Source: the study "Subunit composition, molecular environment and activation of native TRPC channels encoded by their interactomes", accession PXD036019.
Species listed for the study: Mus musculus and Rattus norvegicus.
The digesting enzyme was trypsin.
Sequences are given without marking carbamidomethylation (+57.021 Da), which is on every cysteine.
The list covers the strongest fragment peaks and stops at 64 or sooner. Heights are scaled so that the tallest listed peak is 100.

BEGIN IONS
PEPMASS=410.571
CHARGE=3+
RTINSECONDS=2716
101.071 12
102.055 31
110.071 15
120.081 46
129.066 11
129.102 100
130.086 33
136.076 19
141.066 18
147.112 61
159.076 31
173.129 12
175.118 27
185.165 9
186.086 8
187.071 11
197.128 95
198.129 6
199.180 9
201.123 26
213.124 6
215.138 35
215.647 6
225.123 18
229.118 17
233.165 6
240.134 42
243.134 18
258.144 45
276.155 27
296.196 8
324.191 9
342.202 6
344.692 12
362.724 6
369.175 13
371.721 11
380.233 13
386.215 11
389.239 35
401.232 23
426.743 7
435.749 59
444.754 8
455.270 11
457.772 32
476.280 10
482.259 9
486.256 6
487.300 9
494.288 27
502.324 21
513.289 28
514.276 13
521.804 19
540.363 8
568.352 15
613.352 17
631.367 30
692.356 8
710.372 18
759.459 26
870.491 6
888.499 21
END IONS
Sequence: ELVEKELLEK - 0.99
PTMs: none | Formula: C55H96N12O19 | Calculated monoisotopic mass: 1228.6915 Da | Cleavages seen: 8 of 9 | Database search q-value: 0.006 | Neutral mass: 1228.691 Da | Order not shown by the fragments: E1-L2
Peak identities: 147.11 = y1; 276.16 = y2; 389.24 = y3; 502.32 = y4; 631.37 = y5; 759.46 = y6; 380.23 = y6++; 888.50 = y7; 444.75 = y7++; 494.29 = y8++; 243.13 = b2; 342.20 = b3; 129.10 = y1-H2O; 130.09 = y1-NH3; 258.14 = y2-H2O; 613.35 = y5-H2O; 371.72 = y6-NH3++; 870.49 = y7-H2O; 435.75 = y7-H2O++; 225.12 = b2-H2O; 324.19 = b3-H2O; 710.37 = b6-H2O; 102.06 = a1; 215.14 = a2; 201.12 = VE-CO internal; 229.12 = VE internal; 486.26 = VEKE internal